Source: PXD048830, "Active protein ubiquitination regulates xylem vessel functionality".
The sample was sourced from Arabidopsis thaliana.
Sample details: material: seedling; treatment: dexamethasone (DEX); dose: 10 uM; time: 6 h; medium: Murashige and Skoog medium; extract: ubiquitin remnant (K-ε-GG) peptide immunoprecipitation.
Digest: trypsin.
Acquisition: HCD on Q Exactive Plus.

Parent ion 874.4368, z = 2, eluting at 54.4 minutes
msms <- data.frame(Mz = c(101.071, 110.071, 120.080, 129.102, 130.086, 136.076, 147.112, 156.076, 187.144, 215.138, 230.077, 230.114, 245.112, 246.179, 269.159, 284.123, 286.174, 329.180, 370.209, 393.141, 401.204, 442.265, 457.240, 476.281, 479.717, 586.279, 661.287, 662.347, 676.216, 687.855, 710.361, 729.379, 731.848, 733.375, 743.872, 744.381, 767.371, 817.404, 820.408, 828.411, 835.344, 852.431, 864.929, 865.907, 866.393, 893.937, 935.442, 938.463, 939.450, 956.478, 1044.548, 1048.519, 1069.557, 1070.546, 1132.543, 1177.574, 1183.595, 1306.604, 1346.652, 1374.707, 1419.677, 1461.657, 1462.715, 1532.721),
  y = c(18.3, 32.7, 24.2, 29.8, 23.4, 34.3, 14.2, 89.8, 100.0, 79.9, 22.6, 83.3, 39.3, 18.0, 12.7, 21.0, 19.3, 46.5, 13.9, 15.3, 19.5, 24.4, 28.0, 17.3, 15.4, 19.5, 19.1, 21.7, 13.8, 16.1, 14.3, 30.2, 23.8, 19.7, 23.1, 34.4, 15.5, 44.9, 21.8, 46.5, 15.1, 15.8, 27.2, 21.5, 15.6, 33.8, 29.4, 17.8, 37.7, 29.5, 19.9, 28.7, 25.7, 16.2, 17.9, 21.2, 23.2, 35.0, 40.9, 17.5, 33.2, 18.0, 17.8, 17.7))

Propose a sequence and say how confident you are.
TQVLEELDSAADSK[GG]K
Confidence: very high, 99%

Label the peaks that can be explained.
Imm-Q 101.07
y1-H2O 129.10
y1-NH3 130.09
y1 147.11
b2 230.11
b3 329.18
b4 442.27
y3 476.28
y5 662.35
y12^2 710.36
y6 733.38
y7 820.41
y8 935.44
y9 1048.52
y10 1177.57
y11 1306.60
y12 1419.68

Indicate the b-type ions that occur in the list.
b2, b3 and b4.

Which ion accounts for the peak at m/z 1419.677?
The peak at m/z 1419.677 is assigned to y12, which represents the last 12 residues (LEELDSAADSKK), charge 1+.

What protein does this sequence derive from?
YTH domain-containing family protein (At3g13060, A0A384LL64), residues 360 to 374 (other genes whose proteins hold it: 2).